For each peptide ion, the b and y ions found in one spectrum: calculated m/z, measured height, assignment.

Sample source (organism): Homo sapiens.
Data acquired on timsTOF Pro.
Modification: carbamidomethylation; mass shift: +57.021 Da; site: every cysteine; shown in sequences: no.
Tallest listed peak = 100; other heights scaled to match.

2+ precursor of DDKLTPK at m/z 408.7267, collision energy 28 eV
244.1656 8 y2
345.2133 100 y3
458.2973 59 y4
472.2402 81 b4
573.2878 45 b5
586.3923 87 y5

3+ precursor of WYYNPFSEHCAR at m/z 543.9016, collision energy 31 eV
406.1867 21 y3
502.2244 100 y8++
543.2456 31 y4
627.2562 22 b4
672.2882 31 y5
759.3203 21 y6
1003.4414 4 y8
1117.4844 27 y9

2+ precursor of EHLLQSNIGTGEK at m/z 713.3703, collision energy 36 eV
267.1088 61 b2
333.1768 100 y3
491.2460 62 y5
493.2769 43 b4
718.3730 53 y7
933.4636 41 y9
1046.5476 38 y10

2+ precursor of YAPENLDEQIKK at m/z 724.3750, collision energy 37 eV
235.1077 15 b2
645.3930 59 y5
760.4199 59 y6
873.5040 54 y7
987.5469 100 y8
1116.5895 56 y9
1213.6423 63 y10

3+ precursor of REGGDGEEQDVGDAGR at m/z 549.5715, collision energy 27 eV
286.1510 29 b2
303.1775 77 y3
400.1939 25 b4
415.6674 60 b8++
418.2045 100 y4
473.7149 36 y9++
475.2260 39 y5
515.2208 41 b5
537.2101 28 b10++
572.2423 14 b6
574.2944 47 y6
689.3213 45 y7
701.2849 44 b7
817.3799 15 y8
830.3275 25 b8
958.3861 23 b9
1073.4130 19 b10

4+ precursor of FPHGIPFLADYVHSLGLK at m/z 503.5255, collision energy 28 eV
327.7003 78 y6++
377.2345 28 y7++
430.3024 39 y4
439.2088 45 b4
516.2797 28 y9++
517.3344 47 y5
551.7982 65 y10++
552.2929 100 b5
608.3402 65 y11++
654.3933 60 y6
753.4617 34 y7
796.4141 42 b7
916.5251 28 y8
1102.5891 33 y10